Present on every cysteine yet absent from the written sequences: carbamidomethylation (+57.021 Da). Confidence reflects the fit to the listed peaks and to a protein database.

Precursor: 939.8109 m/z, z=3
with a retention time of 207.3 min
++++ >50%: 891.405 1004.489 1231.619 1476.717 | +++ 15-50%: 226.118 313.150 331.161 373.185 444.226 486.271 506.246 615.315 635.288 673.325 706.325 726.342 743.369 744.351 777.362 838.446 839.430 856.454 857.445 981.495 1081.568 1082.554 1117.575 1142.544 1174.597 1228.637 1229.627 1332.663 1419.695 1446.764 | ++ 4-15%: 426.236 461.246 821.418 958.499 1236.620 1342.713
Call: TASALNGQLPQFIGSTGGLLNAAETEEK 99%
Mods: none
Elemental formula: C121H197N33O44
Calculated mass: 2816.4192 Da
Precursor mass error: -3.0 ppm
Explained intensity: 77%
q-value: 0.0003
Observed mass: 2816.411 Da
Order not fixed by the main ion series: T1-A4, L5-G7, P10-Q11, T25-K28
Peak annotations: {"int. PQ": 226.118, "b4-H2O+": 313.150, "b4+": 331.161, "int. PQF": 373.185, "b5-H2O+": 426.236, "int. LPQF": 486.271, "y4+": 506.246, "b7+": 615.315, "y5+": 635.288, "y6+": 706.325, "b8-NH3+": 726.342, "b8+": 743.369, "y7+": 777.362, "b9-H2O+": 838.446, "b9-NH3+": 839.430, "b9+": 856.454, "y8+": 891.405, "y19++": 981.495, "y9+": 1004.489, "b11+": 1081.568, "y10+": 1117.575, "y11+": 1174.597, "b12+": 1228.637, "y12+": 1231.619, "y13+": 1332.663, "y14+": 1419.695, "y15+": 1476.717}

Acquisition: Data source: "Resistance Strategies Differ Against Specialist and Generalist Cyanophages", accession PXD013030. Conditions of this sample: organism: Synechococcus; treatment: cyanophage infection. Digestion protease: trypsin. Spectra from Q Exactive, fragmentation method HCD.